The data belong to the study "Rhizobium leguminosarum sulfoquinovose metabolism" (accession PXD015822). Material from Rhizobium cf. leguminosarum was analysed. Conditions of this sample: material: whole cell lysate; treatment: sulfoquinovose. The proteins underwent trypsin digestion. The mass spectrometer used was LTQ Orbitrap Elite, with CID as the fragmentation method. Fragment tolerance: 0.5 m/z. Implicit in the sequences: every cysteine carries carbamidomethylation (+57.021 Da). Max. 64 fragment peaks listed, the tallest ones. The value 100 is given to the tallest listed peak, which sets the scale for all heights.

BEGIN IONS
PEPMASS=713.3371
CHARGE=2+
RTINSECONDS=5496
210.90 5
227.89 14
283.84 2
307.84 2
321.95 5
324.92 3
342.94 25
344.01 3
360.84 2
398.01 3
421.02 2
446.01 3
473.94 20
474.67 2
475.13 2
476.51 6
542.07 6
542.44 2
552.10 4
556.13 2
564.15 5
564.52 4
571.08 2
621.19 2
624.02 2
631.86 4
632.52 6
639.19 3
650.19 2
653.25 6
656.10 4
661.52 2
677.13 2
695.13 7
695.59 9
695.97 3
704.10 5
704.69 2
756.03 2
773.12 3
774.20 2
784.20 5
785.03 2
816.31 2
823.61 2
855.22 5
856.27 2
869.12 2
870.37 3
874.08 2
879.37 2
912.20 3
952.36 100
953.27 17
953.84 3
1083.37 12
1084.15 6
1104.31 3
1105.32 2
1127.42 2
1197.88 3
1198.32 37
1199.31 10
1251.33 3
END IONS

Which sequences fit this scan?
NLDMPAMTMVFR
Estimated confidence: firm, 99%

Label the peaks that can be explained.
b2-NH3	210.90
b2	227.89
y2	321.95
b3-H2O	324.92
b3	342.94
y3	421.02
a4	446.01
b4	473.94
y8^2	476.51
y9^2	542.07
y4	552.10
b5	571.08
y5	653.25
y11^2	656.10
b7-NH3	756.03
b7	773.12
y6	784.20
y6 isotope	785.03
y7	855.22
y8	952.36
y8 isotope	953.27
y9	1083.37
b10	1104.31
b10 isotope	1105.32
y10	1198.32
y10 isotope	1199.31
b11	1251.33

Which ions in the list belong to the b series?
b2, b3, b4, b5, b7, b10 and b11.

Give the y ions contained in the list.
y2, y3, y4, y5, y6, y7, y8, y9, y10 and y11.

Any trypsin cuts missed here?
There are none.